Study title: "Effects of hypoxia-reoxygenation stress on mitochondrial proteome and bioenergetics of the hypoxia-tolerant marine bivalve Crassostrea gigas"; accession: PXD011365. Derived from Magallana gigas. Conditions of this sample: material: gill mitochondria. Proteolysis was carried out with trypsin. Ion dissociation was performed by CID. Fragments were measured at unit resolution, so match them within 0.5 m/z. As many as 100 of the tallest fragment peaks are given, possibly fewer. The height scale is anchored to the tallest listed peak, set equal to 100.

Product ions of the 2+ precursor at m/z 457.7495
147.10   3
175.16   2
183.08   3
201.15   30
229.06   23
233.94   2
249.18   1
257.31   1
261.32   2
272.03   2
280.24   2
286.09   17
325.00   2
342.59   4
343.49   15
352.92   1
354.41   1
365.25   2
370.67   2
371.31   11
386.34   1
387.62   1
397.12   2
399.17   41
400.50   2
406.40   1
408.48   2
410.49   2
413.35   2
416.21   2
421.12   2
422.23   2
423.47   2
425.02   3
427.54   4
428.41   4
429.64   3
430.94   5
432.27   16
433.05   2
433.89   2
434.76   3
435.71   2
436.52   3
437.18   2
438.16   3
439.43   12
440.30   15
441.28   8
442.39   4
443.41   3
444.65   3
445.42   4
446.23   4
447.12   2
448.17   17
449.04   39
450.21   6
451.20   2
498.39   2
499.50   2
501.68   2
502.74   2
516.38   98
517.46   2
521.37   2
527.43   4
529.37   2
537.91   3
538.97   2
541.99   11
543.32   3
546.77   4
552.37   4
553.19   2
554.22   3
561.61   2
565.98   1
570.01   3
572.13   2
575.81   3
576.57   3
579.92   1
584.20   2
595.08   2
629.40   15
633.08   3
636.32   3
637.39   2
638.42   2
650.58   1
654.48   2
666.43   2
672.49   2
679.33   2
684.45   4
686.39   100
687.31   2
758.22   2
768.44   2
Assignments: y1 +K = 147.10 | y5 = 516.38 | y6 +L = 629.40 | y7 +G = 686.39 | b2 +DL = 229.06 | b3 +G = 286.09 | b4 +L = 399.17 | b5-H2O = 438.16 | b7-H2O = 636.32 | a2 = 201.15 | a4 = 371.31 | parent-H2O++ = 449.04 | y5 13C = 517.46 | y7 13C = 687.31
Leading candidate: DLGLGPTNK
Match confidence: confident
Matched intensity: 57%; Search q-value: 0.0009; Neutral mass: 913.484 Da; Order not fixed by the main ion series: D1-L2, G5-N8